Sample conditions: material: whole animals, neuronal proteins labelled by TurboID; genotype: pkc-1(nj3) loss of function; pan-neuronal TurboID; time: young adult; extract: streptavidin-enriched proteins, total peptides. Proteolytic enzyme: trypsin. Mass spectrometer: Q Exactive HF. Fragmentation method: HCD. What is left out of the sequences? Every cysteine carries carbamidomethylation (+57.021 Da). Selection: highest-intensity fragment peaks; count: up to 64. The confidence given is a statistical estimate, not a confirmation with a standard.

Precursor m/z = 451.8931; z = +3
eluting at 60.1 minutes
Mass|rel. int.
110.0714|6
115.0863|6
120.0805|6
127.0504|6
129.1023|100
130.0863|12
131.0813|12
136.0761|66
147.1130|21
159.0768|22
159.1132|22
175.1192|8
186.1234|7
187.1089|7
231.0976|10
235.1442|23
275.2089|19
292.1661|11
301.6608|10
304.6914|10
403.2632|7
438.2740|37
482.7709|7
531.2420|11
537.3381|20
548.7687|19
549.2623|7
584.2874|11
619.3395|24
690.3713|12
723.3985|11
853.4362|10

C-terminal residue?
Residue: lysine (K).

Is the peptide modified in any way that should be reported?
Negative.

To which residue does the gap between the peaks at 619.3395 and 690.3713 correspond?
They sit 71.0318 apart, and that matches alanine (A) (residue mass 71.0371).

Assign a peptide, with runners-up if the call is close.
- VSAAGDYASEAGKK [99%]

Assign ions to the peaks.
129.1023 is y1-H2O | 130.0863 is y1-NH3 | 131.0813 is internal-SA-CO | 136.0761 is imm Y | 147.1130 is y1 | 159.0768 is internal-SA | 159.1132 is a2 | 186.1234 is internal-GK | 187.1089 is b2 | 275.2089 is y2 | 301.6608 is y6-NH3++ | 403.2632 is y4 | 548.7687 is y11++ | 584.2874 is y12++ | 619.3395 is y6 | 690.3713 is y7 | 853.4362 is y8